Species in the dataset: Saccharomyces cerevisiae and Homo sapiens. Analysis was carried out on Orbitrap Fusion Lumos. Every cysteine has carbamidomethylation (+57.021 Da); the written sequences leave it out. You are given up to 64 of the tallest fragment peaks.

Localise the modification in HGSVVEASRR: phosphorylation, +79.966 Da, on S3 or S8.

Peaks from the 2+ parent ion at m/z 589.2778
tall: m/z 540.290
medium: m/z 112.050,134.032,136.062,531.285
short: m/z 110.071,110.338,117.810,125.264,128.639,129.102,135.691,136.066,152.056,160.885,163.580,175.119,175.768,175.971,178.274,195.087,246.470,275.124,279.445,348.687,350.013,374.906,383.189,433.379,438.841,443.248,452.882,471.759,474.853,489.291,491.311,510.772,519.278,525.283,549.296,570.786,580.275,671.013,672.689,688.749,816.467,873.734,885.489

Answer: S3 (HGS[Phospho]VVEASRR). For y4 at 489.291 and y7 at 816.467, S3 gives a match and placement on S8 gives none.

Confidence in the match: probable, 95%
Marked peaks:
  175.119 y1
  489.291 y4
  816.467 y7
  195.087 b2
  885.489 y8-H3PO4
  443.248 y8-H3PO4(2+)
  471.759 y9-H3PO4(2+)
  540.290 parent-H3PO4(2+)
  580.275 parent-H2O(2+)
  110.071 imm(H)